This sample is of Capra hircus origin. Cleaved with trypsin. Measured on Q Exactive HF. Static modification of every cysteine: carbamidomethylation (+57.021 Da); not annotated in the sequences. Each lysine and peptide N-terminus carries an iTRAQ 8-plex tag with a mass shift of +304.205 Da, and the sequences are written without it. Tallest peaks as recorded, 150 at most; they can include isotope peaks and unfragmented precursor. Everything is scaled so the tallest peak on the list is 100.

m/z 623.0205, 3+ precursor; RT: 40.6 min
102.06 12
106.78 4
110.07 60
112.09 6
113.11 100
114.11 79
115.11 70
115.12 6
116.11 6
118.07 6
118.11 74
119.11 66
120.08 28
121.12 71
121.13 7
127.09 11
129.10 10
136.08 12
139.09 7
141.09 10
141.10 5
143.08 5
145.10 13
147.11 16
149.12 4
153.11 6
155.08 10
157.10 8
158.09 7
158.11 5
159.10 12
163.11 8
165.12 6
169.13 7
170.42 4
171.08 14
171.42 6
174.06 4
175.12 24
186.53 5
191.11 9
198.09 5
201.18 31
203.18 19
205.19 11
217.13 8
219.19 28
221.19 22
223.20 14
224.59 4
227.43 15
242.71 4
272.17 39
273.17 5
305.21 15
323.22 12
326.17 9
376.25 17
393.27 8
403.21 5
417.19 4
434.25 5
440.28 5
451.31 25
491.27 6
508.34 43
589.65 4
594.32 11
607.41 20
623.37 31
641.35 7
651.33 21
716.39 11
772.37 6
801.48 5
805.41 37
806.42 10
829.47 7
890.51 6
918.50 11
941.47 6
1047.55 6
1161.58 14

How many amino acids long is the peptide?
The peptide has 13 residues.

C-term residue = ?
K, that is, lysine.

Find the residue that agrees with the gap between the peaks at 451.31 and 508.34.
They sit 57.03 apart, and that matches glycine (G) (residue mass 57.02).

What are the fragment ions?
451.31	y_1 +K
508.34	y_2 +G
607.41	y_3 +V
376.25	b_1 +A
594.32	b_2 +W(diox)
651.33	b_3 +G
805.41	b_5 +PG
918.50	b_6 +L
1047.55	b_7 +E
1161.58	b_9 +GG
890.51	a_6
102.06	imm. E
113.11	tag reporter
114.11	tag reporter
115.11	tag reporter
115.12	tag reporter
116.11	tag reporter
118.11	tag reporter
119.11	tag reporter
121.12	tag reporter
806.42	b_5 isotope

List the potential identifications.
1. AW(diox)GPGLEGGVVGK	fairly confident, 90%

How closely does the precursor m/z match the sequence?
Since the calculated m/z is 623.0226, the error works out to -3.4 ppm.

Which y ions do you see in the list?
y1, y2 and y3.